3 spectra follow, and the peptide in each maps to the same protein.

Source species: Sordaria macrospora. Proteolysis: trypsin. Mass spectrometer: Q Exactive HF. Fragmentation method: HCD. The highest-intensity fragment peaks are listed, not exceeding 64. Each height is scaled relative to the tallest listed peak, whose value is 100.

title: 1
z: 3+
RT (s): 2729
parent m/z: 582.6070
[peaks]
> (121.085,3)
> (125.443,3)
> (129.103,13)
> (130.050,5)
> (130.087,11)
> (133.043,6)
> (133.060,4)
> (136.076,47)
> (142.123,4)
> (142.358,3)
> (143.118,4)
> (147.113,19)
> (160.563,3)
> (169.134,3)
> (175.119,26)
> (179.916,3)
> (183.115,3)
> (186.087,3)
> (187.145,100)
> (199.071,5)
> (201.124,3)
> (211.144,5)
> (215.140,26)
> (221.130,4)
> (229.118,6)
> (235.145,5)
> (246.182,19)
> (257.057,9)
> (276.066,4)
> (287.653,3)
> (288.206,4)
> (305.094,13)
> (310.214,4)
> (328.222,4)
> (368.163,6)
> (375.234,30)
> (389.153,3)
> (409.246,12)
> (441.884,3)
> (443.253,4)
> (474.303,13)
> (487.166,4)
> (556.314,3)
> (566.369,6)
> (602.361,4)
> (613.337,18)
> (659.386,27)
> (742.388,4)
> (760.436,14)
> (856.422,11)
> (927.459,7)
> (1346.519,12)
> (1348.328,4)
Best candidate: TILDC(cam)SEANEGFYVK
Match confidence: 0.99
Assignments:
129.103	y1-H2O
130.087	y1-NH3
133.043	immonium C(cam)
136.076	immonium Y
147.113	y1
186.087	int. AN
187.145	a2
201.124	int. LD-CO
215.140	b2
229.118	int. LD
246.182	y2
276.066	int. DC(cam)
310.214	b3-H2O
328.222	b3
368.163	int. GFY
389.153	int. LDC(cam)
409.246	y3
443.253	b4
556.314	y4
613.337	y5
856.422	y7
927.459	y8

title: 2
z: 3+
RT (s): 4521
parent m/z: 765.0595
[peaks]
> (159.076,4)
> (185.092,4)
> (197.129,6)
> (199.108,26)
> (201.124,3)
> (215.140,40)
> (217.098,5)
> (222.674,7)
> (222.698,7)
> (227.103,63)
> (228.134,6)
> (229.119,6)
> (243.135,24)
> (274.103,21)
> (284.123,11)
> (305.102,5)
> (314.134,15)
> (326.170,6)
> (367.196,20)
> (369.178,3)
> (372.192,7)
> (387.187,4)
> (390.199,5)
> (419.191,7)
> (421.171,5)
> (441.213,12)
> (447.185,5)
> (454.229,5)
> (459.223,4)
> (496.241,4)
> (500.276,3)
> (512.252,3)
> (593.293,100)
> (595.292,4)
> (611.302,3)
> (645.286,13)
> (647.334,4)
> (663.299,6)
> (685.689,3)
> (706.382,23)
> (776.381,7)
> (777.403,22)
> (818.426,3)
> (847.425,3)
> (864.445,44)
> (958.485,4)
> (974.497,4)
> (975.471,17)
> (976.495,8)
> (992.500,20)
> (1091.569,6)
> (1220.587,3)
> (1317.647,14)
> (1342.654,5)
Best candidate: ELFSADLLSPEVQSALPEGYK
Match confidence: 0.99
Assignments:
159.076	int. SA
185.092	int. SP
199.108	int. PE-CO
201.124	int. LS
215.140	a2
227.103	int. PE
228.134	int. VQ
229.119	int. DL
243.135	b2
274.103	int. SAD
284.123	int. PEG
314.134	int. SPE
326.170	int. PEV
367.196	y3
372.192	b3-H2O
387.187	int. SADL
390.199	b3
421.171	int. FSAD
447.185	int. PEGY
454.229	int. PEVQ
459.223	b4-H2O
496.241	y4
593.293	y5
645.286	b6-H2O
663.299	b6
706.382	y6
776.381	b7
777.403	y7
847.425	y8-NH3
864.445	y8
958.485	b9-H2O
974.497	y9-H2O
975.471	y9-NH3
976.495	b9
992.500	y9
1091.569	y10
1317.647	y12

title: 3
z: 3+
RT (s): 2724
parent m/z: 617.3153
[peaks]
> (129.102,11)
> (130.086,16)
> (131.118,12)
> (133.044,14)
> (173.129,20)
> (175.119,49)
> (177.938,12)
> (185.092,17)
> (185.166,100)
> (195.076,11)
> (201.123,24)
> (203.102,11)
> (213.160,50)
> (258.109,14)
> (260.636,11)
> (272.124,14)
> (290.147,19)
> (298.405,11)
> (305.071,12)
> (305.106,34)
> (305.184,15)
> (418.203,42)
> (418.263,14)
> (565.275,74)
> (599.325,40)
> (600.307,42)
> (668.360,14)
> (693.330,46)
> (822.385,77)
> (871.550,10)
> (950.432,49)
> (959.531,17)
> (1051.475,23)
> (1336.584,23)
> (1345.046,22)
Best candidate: VLTTVGDITQEQFQDR
Match confidence: 0.99
Assignments:
173.129	int. TV-CO
175.119	y1
185.092	int. TT-H2O
185.166	a2
201.123	int. TV
203.102	int. TT
213.160	b2
258.109	int. QE
272.124	int. VGD
290.147	y2
418.203	y3
565.275	y4
668.360	b7-H2O
693.330	y5
822.385	y6
950.432	y7
1051.475	y8

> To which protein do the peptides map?
Glucosamine 6-phosphate N-acetyltransferase (SMACR_06815, A0A8S8ZI87).

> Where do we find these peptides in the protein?
ELFSADLLSPEVQSALPEGYK (6-26), VLTTVGDITQEQFQDR (45-60), TILDCSEANEGFYVK (142-156).

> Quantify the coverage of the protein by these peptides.
Sequence coverage is 29% (52 of 177 residues).